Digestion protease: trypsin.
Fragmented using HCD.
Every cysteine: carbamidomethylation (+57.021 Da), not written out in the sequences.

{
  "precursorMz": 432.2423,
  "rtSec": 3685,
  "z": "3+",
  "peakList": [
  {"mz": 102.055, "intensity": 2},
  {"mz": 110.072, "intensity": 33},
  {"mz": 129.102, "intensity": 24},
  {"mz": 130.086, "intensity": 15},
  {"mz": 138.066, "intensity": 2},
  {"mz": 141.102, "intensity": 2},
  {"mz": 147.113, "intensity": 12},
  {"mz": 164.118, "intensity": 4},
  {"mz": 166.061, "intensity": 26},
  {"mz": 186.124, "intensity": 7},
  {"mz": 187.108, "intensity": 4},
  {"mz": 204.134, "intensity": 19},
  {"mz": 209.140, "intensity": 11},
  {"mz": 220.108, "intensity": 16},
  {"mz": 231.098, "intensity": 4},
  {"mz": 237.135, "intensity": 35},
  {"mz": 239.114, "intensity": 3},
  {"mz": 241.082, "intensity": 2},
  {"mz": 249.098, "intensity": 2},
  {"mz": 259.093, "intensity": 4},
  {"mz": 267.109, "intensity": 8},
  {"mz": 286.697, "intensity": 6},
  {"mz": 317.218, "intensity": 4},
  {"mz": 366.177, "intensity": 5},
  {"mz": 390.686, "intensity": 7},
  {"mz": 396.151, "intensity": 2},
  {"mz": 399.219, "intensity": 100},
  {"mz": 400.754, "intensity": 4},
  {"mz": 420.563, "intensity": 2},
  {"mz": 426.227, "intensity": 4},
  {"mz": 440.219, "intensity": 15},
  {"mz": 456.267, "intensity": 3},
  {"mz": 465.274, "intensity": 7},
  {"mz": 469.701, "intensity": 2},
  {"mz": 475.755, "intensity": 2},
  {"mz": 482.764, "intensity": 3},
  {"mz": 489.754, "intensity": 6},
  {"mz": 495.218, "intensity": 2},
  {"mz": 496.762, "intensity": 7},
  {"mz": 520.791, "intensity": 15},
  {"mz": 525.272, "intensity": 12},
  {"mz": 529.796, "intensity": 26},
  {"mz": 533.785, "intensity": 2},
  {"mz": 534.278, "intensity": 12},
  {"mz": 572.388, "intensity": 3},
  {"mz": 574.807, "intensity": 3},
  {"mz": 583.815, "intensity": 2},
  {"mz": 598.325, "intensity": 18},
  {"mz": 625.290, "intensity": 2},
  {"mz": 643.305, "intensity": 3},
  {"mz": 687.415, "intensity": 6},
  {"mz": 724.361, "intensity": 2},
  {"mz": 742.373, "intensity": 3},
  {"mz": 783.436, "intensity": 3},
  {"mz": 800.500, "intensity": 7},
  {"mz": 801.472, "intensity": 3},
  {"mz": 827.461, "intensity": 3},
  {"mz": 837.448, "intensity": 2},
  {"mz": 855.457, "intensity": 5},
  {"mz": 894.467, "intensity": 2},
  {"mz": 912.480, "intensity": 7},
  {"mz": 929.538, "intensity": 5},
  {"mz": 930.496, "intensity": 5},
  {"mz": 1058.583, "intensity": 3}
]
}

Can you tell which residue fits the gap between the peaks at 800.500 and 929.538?
The two peaks differ by 129.038; this matches glutamate (E), residue mass 129.043.

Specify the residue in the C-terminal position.
It is lysine (K).

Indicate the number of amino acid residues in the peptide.
Residue count: 11.

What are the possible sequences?
1. VHEEIDRVIGK [0.99]

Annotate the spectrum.
y10^3: 399.219
b2: 237.135
H immonium: 110.072
y9^2: 529.796
y1-18: 129.102
y2: 204.134
y10^2: 598.325
b7^2: 440.219
y1-17: 130.086
y9-18^2: 520.791
y1: 147.113
a2: 209.140
internal-HE: 267.109
y2-18: 186.124
y7: 800.500
y8^2: 465.274
b8^2: 489.754
y5^2: 286.697
y6: 687.415
y8: 929.538
b3: 366.177
internal-EE-28: 231.098
y3: 317.218
y7^2: 400.754
internal-EE: 259.093
y2-17: 187.108
internal-HE-28: 239.114
y5: 572.388
b10^2: 574.807
y8-18^2: 456.267
y9: 1058.583
E immonium: 102.055
internal-EE-18: 241.082
internal-HE-18: 249.098
b4: 495.218
internal-HEE: 396.151